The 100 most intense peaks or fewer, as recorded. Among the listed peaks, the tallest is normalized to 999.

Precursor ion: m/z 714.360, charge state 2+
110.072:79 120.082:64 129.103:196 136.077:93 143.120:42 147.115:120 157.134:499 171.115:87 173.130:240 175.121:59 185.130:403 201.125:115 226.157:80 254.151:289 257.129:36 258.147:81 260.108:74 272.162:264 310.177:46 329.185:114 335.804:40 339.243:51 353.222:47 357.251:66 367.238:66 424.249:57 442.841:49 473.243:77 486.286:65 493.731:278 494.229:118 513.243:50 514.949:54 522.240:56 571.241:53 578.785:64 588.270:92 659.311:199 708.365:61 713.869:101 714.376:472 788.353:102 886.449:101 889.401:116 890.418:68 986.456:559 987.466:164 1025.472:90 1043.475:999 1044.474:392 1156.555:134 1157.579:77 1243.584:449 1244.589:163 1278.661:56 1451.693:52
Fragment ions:
m/z 147.115: y1+ +K
m/z 310.177: y2+ +Y
m/z 473.243: y3+ +Y
m/z 588.270: y4+ +D
m/z 659.311: y5+ +A
m/z 788.353: y6+ +E
m/z 889.401: y7+ +T
m/z 986.456: y8+ +P
m/z 493.731: y8++
m/z 1043.475: y9+ +G
m/z 522.240: y9++
m/z 1156.555: y10+ +L
m/z 578.785: y10++
m/z 1243.584: y11+ +S
m/z 185.130: b2+ +AI
m/z 272.162: b3+ +S
m/z 129.103: y1-H2O+
m/z 571.241: y4-NH3+
m/z 1025.472: y9-H2O+
m/z 513.243: y9-H2O++
m/z 254.151: b3-H2O+
m/z 367.238: b4-H2O+
m/z 157.134: a2+
m/z 143.120: int LG-CO
m/z 171.115: int LG
m/z 173.130: int IS-CO
m/z 201.125: int IS
m/z 258.147: int SLG
m/z 136.077: Imm-Y
m/z 494.229: y8++ iso1
m/z 987.466: y8+ iso1
m/z 1044.474: y9+ iso1
m/z 1244.589: y11+ iso1
Peptide call: AISLGPTEADYYK
ID confidence: secure, 99%
PTMs: none
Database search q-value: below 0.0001
Precursor neutral mass: 1426.705 Da
Order not fixed by the main ion series: A1-I2

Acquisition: Mid-exponential cells pelleted, sonicated, reduced (DTT), urea-denatured, acrylamide-alkylated, protein aggregation capture on magnetic beads, on-bead trypsin digestion, C8 cleanup; label-free nLC-MS/MS on Orbitrap Exploris 480. Conditions of this sample: material: cells; genotype: wild type; treatment: electron donor: ethanol; dose: 20 mM; medium: sulfate basal medium with cobalt and vitamin B12; time: mid-exponential phase. The digesting enzyme was trypsin. The spectra come from Orbitrap Exploris 480, and fragmentation was by HCD.